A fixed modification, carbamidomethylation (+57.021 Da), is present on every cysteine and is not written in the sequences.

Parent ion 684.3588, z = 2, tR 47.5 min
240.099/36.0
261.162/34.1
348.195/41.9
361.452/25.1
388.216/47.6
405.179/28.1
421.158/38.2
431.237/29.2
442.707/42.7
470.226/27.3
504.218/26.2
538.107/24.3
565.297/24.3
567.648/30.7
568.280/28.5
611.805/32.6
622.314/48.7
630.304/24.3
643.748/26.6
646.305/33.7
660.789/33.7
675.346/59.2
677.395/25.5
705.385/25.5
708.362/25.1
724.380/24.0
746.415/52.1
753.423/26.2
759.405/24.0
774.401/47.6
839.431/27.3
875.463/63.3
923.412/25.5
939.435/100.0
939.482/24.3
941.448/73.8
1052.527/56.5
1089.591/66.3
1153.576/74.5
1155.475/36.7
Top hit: TLTITDTGIGM[Oxidation]TK
Estimated probability: 70%
Lower-ranked matches: TLTLTDTGIGM[Oxidation]TK 15%
The I/L forms fit the peaks equally well.
Observed mass: 1366.703 Da
Fragment annotation (first sequence): 388.216 y4-CH4SO, 470.226 y9++, 565.297 y5, 568.280 y11-H2O++, 622.314 y6, 675.346 precursor-H2O++, 939.435 y9, 1052.527 y10, 1153.576 y11

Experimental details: The digestion used trypsin. Acquired on timsTOF Pro.